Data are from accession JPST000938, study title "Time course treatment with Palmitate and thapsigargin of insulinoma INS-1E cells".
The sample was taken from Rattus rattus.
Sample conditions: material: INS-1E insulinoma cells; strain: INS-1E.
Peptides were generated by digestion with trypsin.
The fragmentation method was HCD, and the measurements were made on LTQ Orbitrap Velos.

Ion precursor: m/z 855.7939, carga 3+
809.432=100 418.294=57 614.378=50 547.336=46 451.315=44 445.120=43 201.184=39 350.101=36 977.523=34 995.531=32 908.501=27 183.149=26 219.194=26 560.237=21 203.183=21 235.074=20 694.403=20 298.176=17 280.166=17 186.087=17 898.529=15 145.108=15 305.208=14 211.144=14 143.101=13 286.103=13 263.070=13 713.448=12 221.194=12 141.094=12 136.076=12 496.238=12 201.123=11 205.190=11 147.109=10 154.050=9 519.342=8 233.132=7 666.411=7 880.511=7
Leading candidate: [iTRAQ8plex]-LEFDVSPLSM[Oxidation]DIGQVYK[iTRAQ8plex]
Chance of being right: 0.99
Could also be: none
Mods: an iTRAQ 8-plex tag on the N-terminus, oxidation on M10 and an iTRAQ 8-plex tag on K17; Molecular formula: C102[13C]14H185N25[15N]2O35S; Bond coverage: 10 of 16; Residues whose order the peaks leave open: P7-I12, G13-Q14
Fragment annotation: y1 +K[iTRAQ8plex] at 451.315, y2 +Y at 614.378, y3 +V at 713.448, y5 +GQ at 898.529, b1 +[iTRAQ8plex]-L at 418.294, b2 +E at 547.336, b3 +F at 694.403, b4 +D at 809.432, b5 +V at 908.501, b6 +S at 995.531, b6-H2O at 977.523, a2 at 519.342, a3 at 666.411, a5 at 880.511, int. PL-CO at 183.149, int. GQ at 186.087, int. LS at 201.123, int. PL at 211.144, int. SM[Oxidation] at 235.074, int. M[Oxidation]D at 263.070, int. SPL-H2O at 280.166, int. SPL at 298.176, int. SM[Oxidation]D at 350.101, int. PLSM[Oxidation]D at 560.237, Y immonium at 136.076, whole tag at 305.208